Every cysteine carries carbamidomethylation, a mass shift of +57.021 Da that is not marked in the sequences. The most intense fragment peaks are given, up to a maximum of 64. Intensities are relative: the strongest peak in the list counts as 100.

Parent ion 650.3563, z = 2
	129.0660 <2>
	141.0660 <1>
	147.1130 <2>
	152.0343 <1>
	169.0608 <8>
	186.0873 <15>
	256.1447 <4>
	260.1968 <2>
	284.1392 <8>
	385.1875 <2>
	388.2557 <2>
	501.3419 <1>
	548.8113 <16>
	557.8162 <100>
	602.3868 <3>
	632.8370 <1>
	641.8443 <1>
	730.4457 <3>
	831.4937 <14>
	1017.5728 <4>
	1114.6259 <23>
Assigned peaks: 557.8162 [y9 2+]; 1114.6259 [y9]; 548.8113 [y9-H2O 2+]; 186.0873 [b2]; 831.4937 [y7]; 284.1392 [int PW]; 169.0608 [b2-NH3]; 256.1447 [int PW-CO]; 1017.5728 [y8]; 730.4457 [y6]; 602.3868 [y5]; 260.1968 [y2]; 147.1130 [y1]; 388.2557 [y3]; 385.1875 [int PWT]; 501.3419 [y4]; 641.8443 [precursor-NH3 2+]
Candidate: GQPWTQTLQLK
ID confidence: 99%
Competing matches: none close
Mods: none
Theoretical neutral mass: 1298.6983 Da
Bonds covered: 9 of 10
Neutral mass: 1298.698 Da
Stretches of unproven order: G1-Q2

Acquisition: Sample details: run type: standard. The technique used to fragment the peptides was HCD. Material: synthetic peptides.